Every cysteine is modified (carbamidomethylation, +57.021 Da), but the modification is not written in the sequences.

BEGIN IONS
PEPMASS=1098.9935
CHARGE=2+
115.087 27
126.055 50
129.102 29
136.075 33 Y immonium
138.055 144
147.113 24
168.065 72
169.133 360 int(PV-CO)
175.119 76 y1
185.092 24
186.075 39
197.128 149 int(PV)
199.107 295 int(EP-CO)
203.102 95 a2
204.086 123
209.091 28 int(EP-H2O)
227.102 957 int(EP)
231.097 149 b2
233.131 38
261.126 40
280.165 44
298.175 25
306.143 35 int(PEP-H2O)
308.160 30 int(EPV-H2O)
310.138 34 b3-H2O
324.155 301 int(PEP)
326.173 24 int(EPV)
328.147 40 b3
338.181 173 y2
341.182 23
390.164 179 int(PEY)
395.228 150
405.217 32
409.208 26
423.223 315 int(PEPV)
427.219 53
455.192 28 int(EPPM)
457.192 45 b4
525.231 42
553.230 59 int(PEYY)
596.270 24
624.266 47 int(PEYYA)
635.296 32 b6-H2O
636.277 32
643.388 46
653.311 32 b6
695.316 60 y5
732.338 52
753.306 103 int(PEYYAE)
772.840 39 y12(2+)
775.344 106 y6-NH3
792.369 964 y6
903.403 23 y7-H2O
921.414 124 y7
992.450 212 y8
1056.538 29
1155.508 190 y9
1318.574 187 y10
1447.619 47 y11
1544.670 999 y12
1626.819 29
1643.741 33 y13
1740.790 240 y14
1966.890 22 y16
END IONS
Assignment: TEPEPVPEYYAEPPMEYR (confidence 0.99)
Chemical formula: C100H141N21O33S | Calculated monoisotopic mass: 2195.9721 Da | Precursor error: +0.1 ppm | Share of listed intensity explained: 85% | Backbone bonds with an ion: 14 of 17 | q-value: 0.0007

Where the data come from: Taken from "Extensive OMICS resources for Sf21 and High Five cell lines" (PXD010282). The study covers Spodoptera frugiperda and Trichoplusia ni. Sample conditions: strain: Sf21; material: cells; extract: tryptic peptides, high pH reversed-phase prefractionated; method: MaxQuant Andromeda peak list, HCD FTMS. Enzyme used for proteolysis: trypsin. Where isotope peaks gave a fragment's charge, it was converted to its singly charged m/z.